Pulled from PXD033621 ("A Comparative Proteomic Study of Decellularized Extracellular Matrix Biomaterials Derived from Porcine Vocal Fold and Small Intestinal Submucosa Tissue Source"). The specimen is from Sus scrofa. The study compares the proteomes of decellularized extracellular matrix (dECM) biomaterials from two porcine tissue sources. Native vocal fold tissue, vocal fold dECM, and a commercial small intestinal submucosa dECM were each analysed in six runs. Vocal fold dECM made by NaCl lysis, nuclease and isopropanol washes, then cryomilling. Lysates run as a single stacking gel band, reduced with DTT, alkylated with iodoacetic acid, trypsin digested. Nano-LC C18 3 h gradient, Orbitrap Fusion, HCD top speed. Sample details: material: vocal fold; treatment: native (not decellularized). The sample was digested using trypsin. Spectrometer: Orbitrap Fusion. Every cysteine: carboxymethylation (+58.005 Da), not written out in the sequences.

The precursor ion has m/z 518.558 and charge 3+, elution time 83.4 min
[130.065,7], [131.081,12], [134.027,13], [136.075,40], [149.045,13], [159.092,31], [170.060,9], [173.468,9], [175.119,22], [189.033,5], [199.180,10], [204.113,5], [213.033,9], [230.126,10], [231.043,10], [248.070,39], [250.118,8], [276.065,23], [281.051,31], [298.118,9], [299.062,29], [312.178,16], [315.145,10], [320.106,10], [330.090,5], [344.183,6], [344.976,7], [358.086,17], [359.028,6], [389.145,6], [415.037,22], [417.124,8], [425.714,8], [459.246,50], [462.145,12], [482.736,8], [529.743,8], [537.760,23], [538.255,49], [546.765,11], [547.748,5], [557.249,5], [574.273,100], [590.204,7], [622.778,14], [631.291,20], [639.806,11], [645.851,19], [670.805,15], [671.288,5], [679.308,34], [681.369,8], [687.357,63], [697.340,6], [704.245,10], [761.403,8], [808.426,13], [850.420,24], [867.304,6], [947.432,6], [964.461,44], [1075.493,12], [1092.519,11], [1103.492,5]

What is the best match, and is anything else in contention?
1. NCWQNYLDFHR	0.99

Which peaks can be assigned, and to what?
136.075 -> Y immonium, 159.092 -> W immonium, 175.119 -> y1, 230.126 -> y3^2, 248.070 -> a2, 276.065 -> b2, 312.178 -> y2, 315.145 -> internal WQ, 344.183 -> y5^2, 425.714 -> y6^2, 459.246 -> y3, 462.145 -> b3, 482.736 -> y7^2, 537.760 -> y8-H2O^2, 538.255 -> y8-NH3^2, 546.765 -> y8^2, 557.249 -> y4-NH3, 574.273 -> y4, 590.204 -> b4, 631.291 -> y9-NH3^2, 639.806 -> y9^2, 687.357 -> y5, 704.245 -> b5, 850.420 -> y6, 867.304 -> b6, 947.432 -> y7-NH3, 964.461 -> y7, 1075.493 -> y8-NH3, 1092.519 -> y8

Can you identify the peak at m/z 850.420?
The identity of the m/z 850.420 peak is y6: the last 6 residues (YLDFHR), charge 1+.